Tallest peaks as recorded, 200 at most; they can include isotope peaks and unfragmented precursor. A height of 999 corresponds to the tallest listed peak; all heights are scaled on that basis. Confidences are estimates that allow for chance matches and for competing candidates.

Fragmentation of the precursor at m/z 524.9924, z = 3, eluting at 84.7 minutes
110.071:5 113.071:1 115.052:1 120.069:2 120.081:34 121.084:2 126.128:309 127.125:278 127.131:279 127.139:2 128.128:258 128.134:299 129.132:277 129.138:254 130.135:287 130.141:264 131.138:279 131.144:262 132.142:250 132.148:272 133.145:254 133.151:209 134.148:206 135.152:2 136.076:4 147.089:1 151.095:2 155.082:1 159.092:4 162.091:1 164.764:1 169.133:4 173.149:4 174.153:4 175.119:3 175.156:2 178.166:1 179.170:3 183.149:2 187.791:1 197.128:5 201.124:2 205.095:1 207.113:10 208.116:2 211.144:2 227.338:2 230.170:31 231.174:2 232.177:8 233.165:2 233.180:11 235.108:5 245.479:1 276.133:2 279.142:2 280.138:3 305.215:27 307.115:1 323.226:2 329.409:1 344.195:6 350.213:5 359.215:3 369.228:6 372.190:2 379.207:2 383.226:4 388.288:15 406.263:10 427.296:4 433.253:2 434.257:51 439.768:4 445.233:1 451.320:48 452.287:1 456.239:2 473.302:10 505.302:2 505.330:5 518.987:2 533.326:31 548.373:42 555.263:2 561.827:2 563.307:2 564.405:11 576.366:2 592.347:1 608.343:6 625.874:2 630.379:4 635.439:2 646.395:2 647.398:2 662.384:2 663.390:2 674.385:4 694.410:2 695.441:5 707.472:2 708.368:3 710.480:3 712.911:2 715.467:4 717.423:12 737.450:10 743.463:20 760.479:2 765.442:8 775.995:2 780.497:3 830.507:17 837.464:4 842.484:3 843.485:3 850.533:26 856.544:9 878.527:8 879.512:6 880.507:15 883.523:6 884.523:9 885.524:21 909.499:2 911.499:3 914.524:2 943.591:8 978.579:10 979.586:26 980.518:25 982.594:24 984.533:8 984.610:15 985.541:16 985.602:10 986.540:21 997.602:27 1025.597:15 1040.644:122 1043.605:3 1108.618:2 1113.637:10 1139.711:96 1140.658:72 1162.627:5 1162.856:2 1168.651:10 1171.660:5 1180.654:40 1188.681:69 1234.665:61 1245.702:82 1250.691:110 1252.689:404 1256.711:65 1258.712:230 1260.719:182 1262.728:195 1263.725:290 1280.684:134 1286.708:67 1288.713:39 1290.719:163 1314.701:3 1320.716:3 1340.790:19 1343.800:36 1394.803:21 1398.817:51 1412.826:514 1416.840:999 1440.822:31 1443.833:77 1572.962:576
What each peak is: none made
ID: none found
Observed mass: 1571.955 Da

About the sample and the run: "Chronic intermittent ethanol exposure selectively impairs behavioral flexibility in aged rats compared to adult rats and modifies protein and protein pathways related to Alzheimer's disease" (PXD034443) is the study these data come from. Material from Rattus norvegicus was analysed. Sample conditions: material: hippocampus; time: young adult (8 weeks old at start); tmt mix: ethanol gavage and water gavage rats; fraction: 14. Proteins were proteolysed with trypsin. Data acquired on Q Exactive HF.